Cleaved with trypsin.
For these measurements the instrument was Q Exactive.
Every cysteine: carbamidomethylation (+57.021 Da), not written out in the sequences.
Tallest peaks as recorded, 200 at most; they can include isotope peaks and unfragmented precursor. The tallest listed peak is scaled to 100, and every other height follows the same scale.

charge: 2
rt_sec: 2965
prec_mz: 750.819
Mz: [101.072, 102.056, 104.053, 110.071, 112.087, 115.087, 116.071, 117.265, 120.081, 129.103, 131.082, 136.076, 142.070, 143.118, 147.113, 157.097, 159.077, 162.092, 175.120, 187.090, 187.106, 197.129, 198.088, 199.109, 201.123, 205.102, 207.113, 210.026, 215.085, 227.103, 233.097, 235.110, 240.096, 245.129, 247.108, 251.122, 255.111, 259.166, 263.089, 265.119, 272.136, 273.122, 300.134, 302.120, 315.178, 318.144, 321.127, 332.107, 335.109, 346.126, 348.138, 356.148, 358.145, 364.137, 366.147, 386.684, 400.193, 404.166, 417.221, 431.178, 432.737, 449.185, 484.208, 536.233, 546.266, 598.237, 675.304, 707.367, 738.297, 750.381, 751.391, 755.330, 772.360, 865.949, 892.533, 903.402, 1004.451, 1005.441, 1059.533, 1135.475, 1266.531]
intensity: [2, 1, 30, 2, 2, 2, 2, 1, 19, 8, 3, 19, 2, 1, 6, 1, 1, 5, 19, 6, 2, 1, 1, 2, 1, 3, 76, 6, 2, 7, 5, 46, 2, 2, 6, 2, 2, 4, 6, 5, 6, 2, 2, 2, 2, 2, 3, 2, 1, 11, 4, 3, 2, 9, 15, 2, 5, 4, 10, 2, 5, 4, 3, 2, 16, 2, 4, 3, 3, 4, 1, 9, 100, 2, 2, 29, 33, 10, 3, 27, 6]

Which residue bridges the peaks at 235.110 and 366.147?
The residue mass of methionine (M) is 131.040, which matches the gap of 131.037.

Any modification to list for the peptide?
None.

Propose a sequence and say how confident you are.
SFMMTMPEEQNR
Assignment confidence: 99%
Close rivals: none

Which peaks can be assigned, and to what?
  175.12 y1
  417.22 y3
  546.27 y4
  675.30 y5
  772.36 y6
  386.68 y6++
  903.40 y7
  1004.45 y8
  1135.48 y9
  1266.53 y10
  235.11 b2
  366.15 b3
  598.24 b5
  272.14 y2-NH3
  400.19 y3-NH3
  755.33 y6-NH3
  348.14 b3-H2O
  207.11 a2
  199.11 int(PE-CO)
  205.10 int(MT-CO)
  215.09 int(MT-H2O)
  227.10 int(PE)
  233.10 int(MT)
  263.09 int(MM)
  346.13 int(MMT-H2O)
  356.15 int(PEE)
  358.15 int(MPE)
  364.14 int(MMT)
  484.21 int(PEEQ)
  101.07 Q immonium
  102.06 E immonium
  104.05 M immonium
  112.09 R-NH3 immonium
  120.08 F immonium

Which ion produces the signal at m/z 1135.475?
It is y9 at m/z 1135.475: the last 9 residues (MTMPEEQNR), charge 1+.

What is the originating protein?
UDP-2,3-diacetamido-2,3-dideoxy-D-glucuronate 2-epimerase (wbpI, A0A0B7H0F6, Treponema phagedenis), residues 125 to 136; the same sequence is also encoded elsewhere (other genes: 1).

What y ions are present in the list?
y1, y3, y4, y5, y6, y7, y8, y9 and y10.

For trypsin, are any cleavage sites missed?
No.